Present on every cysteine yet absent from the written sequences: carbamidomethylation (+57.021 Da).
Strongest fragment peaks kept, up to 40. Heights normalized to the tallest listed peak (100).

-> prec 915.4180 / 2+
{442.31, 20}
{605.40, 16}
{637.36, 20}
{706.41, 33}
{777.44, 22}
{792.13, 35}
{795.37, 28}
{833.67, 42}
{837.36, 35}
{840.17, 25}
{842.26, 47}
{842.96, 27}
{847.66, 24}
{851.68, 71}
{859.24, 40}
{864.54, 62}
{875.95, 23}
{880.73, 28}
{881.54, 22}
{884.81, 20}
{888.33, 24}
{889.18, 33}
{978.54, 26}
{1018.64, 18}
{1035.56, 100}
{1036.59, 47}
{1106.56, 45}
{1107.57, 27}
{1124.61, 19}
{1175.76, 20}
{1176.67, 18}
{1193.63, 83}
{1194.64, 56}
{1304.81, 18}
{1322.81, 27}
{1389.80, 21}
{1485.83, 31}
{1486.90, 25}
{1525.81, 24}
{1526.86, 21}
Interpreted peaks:
m/z 442.31: y4
m/z 605.40: y5
m/z 706.41: y6
m/z 864.54: y8
m/z 978.54: y9
m/z 1035.56: y10
m/z 1106.56: y11
m/z 1193.63: y12
m/z 1322.81: y13
m/z 1485.83: y14
m/z 851.68: y16++
m/z 637.36: b5
m/z 795.37: b7
m/z 1124.61: b11
m/z 1525.81: b14
m/z 777.44: y7 or b7-H2O
m/z 792.13: b15++ or y15-H2O++
m/z 1036.59: y10 13C
m/z 1194.64: y12 13C
m/z 1486.90: y14 13C
m/z 1526.86: b14 13C
Proposed sequence: KTDYESAGNSATYHGTK, 0.99
PTMs: none; Theoretical neutral mass: 1828.8228 Da; Precursor mass error: -0.7 ppm; Cleavages seen: 12 of 16; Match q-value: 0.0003; Observed mass: 1828.821 Da

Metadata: Sample from Rattus norvegicus. Affinity purification from solubilized rat brain membranes; SDS-PAGE, silver stain, lanes cut in two, in-gel trypsin digestion; nano-LC C18 reversed phase, Orbitrap Elite, positive ESI, CID top-10 data-dependent acquisition. Sample conditions: material: brain membranes; extract: affinity purified protein complexes, in-gel tryptic digest. Protease for the digest: trypsin. These spectra were measured on LTQ Orbitrap Elite. Fragment tolerance: 0.5 m/z.